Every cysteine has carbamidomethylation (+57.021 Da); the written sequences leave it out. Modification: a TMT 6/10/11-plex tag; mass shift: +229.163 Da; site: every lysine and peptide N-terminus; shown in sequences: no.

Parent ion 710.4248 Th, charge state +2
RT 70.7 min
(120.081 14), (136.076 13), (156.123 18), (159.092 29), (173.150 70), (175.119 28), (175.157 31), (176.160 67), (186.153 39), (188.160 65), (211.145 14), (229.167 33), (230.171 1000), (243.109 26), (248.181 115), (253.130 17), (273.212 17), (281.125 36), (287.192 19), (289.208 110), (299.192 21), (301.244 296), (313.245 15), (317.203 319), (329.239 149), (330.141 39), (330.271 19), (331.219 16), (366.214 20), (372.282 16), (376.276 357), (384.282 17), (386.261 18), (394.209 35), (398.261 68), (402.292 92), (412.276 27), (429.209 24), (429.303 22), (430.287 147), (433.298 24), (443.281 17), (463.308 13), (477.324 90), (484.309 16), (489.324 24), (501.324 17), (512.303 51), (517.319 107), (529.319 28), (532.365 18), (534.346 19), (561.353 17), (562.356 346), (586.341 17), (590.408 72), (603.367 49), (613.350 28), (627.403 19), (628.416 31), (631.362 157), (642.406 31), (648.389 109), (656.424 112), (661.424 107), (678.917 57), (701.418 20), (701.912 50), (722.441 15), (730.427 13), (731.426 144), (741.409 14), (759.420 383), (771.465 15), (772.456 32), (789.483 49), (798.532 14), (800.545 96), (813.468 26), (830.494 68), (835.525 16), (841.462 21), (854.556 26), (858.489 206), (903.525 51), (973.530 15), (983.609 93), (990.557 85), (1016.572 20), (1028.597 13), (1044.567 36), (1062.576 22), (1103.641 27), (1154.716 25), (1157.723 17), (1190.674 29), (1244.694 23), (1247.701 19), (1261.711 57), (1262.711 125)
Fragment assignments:
376.28: y1
562.36: y2
661.42: y3
789.48: y4
903.53: y5
990.56: y6
1103.64: y7
317.20: b1
430.29: b2
517.32: b3
631.36: b4
759.42: b5
858.49: b6
1044.57: b7
772.46: y4-NH3
973.53: y6-NH3
412.28: b2-H2O
613.35: b4-H2O
741.41: b5-H2O
841.46: b6-NH3
289.21: a1
402.29: a2
489.32: a3
603.37: a4
731.43: a5
830.49: a6
1016.57: a7
701.42: parent-H2O++
701.91: parent-NH3++
243.11: int NQ
330.14: int SNQ
429.21: int SNQV
159.09: imm(W)
230.17: tag ion
Top candidate: SISNQVWK (99%)
Mods: only the fixed ones; Monoisotopic mass: 1418.8287 Da; Precursor mass error: +4.4 ppm; Explained intensity: 61%; Observed mass: 1418.835 Da; Residues whose order the peaks leave open: none

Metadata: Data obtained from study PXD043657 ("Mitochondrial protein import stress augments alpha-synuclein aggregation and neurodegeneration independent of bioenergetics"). The biological material was derived from Mus musculus. Cleavage enzyme: trypsin. The peptides were measured on Orbitrap Fusion Lumos.